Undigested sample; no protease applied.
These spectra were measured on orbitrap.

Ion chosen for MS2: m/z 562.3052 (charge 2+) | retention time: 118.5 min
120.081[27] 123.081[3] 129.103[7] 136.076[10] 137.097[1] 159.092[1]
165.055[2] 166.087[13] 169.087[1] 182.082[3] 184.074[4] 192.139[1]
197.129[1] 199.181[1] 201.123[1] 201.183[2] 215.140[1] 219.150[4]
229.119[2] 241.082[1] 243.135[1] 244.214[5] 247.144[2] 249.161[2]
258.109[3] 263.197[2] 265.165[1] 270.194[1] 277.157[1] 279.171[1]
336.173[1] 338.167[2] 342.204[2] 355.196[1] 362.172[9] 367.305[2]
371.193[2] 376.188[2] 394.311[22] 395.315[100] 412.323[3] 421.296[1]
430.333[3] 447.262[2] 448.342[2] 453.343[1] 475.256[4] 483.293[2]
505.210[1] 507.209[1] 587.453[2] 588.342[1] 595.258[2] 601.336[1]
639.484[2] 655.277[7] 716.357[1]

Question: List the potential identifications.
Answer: VFDLIQELF
ID confidence: 0.98

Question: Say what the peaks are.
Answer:
ion	m/z
y1	166.09
y2	279.17
b2	247.14
b3	362.17
b4	475.26
b5	588.34
a2	219.15
a4	447.26
int(DLI)	342.20
int(IQE)	371.19
int(FDL)	376.19
immonium F	120.08

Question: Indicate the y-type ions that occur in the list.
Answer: y1 and y2.

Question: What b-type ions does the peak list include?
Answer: b2, b3, b4 and b5.

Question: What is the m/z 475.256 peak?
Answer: It is b4 at m/z 475.256: the first 4 residues (VFDL), charge 1+.

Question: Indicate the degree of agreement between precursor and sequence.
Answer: Compared with the calculated m/z (562.3053), the error amounts to -0.2 ppm.